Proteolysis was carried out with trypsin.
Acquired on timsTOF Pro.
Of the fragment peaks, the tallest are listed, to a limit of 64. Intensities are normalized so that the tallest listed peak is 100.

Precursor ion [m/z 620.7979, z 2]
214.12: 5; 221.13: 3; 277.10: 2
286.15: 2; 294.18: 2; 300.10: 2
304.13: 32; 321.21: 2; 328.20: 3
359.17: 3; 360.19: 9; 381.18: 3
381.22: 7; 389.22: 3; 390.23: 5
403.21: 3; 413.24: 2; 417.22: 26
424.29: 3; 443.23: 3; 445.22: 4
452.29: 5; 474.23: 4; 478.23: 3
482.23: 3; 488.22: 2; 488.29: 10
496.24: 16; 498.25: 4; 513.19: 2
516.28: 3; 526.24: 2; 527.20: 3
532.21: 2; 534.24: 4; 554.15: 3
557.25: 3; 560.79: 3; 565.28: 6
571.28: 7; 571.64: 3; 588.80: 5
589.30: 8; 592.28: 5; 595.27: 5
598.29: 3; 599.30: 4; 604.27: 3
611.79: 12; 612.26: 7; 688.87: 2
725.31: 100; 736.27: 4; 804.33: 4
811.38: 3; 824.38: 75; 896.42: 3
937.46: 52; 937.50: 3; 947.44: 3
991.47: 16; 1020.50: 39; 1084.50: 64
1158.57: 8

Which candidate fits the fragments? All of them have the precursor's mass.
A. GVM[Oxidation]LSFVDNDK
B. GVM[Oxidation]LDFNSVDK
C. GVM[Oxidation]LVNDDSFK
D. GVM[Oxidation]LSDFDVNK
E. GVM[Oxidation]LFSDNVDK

Answer C: GVM[Oxidation]LVNDDSFK. How many b and y ions match? 6 for A, 6 for B, 11 for C, 6 for D and 6 for E.

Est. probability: 0.99
Marked peaks:
294.18 → y2
381.22 → y3
496.24 → y4
725.31 → y6
824.38 → y7
937.46 → y8
1084.50 → y9
592.28 → y10++
304.13 → b3
417.22 → b4
516.28 → b5
478.23 → y4-H2O
1020.50 → y9-CH4SO
534.24 → y9-NH3++
452.29 → b5-CH4SO
389.22 → a4
488.29 → a5
588.80 → precursor-CH4SO++
611.79 → precursor-H2O++
214.12 → VN internal
360.19 → VM[Oxidation]L internal